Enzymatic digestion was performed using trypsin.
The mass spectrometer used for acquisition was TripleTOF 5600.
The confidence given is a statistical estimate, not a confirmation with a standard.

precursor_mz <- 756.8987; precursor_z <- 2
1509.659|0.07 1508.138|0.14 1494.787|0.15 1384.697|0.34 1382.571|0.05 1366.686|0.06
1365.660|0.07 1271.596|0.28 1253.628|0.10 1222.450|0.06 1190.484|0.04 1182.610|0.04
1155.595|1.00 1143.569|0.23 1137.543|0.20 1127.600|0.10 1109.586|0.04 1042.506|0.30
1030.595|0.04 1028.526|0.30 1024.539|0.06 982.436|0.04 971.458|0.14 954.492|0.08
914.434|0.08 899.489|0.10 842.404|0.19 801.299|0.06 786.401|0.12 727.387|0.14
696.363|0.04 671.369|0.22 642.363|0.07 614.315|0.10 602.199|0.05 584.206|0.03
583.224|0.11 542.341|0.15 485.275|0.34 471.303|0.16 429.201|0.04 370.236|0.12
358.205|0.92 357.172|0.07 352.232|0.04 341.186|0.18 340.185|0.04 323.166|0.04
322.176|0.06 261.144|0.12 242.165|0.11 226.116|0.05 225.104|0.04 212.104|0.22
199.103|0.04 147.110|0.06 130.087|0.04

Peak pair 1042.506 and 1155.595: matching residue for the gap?
Gap of 113.089 observed, consistent with residue mass 113.084 for leucine or isoleucine (L/I).

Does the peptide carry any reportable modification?
Negative.

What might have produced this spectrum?
- KLQDEIDEALPNK | 0.99

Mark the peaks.
y1	147.110
y3	358.205
y6	671.369
y7	786.401
y8	899.489
y9	1028.526
y10	1143.569
y11	1271.596
y12	1384.697
b4	485.275
b5	614.315
b6	727.387
b8	971.458
b9	1042.506
b10	1155.595
b12	1366.686
y1-NH3	130.087
y3-NH3	341.186
b3-H2O	352.232
a10	1127.600
int. PN	212.104
int. IDEA	429.201